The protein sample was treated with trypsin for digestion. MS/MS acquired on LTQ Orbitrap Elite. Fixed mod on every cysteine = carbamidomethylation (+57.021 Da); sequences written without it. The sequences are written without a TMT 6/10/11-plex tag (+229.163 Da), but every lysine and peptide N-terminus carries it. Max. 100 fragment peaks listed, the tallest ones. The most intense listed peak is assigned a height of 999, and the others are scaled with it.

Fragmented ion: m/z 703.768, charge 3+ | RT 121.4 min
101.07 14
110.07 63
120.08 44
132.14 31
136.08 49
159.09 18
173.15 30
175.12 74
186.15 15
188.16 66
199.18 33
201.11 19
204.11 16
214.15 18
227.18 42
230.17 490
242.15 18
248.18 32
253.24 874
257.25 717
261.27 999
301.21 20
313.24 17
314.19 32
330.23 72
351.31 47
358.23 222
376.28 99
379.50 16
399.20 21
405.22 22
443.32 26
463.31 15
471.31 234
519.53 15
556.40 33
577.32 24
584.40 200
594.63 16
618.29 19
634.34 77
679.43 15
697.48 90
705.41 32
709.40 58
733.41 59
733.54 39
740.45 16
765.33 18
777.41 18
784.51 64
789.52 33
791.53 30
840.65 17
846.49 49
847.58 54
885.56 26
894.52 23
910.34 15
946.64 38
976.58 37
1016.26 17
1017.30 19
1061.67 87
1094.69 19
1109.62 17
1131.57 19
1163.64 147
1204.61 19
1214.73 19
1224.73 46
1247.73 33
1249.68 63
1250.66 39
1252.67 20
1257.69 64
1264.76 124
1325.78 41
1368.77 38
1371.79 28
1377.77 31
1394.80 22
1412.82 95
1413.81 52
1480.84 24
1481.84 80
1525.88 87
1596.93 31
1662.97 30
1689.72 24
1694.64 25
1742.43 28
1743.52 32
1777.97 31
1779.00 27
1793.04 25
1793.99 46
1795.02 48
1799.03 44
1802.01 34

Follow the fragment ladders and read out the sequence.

The precursor sits at m/z 703.768 with charge 3+, so the neutral mass is 2108.282 Da.

y ladder from the C-terminus, baseline water + proton = 19.018:
y1 376.28: +357.26 = K(+229.16)
y2 733.54: +357.26 = K(+229.16)
y3 847.58: +114.04 = N
y4 946.64: +99.06 = V
y5 1061.67: +115.03 = D
y6 1224.73: +163.06 = Y
y7 1325.78: +101.05 = T
y8 1412.82: +87.04 = S
Gap from the last y ion to MH+: 696.47 = a gap of unknown composition

Starting from a proton (1.007), the b series reads from the N-terminus:
b1 358.23: +357.22 = Q with the terminal +229.16
b2 471.31: +113.08 = L/I
b3 584.40: +113.09 = L/I
b4 697.48: +113.08 = L/I
b5 784.51: +87.03 = S
b6 885.56: +101.05 = T
b8 1163.64: +278.08 = a gap, perhaps D + Y, or M + M(+15.99)

We match the spectrum to QLIISTYDVNKK, calculated mass 2108.281 Da. The masses do not tell L from I, so that choice is not read from the ladders.

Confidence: very high, 99%
Fragment matches: 230.17 is intact tag, 471.31 is b2, 358.23 is b1, 584.40 is b3, 1163.64 is b8, 376.28 is y1, 1412.82 is y8, 697.48 is b4, 1061.67 is y5, 1525.88 is y9, 330.23 is a1, 784.51 is b5, 847.58 is y3, 136.08 is imm. Y, 1224.73 is y6, 1325.78 is y7, 733.54 is y2, 946.64 is y4, 556.40 is a3, 885.56 is b6, 443.32 is a2, 1394.80 is y8-H2O, 101.07 is imm. Q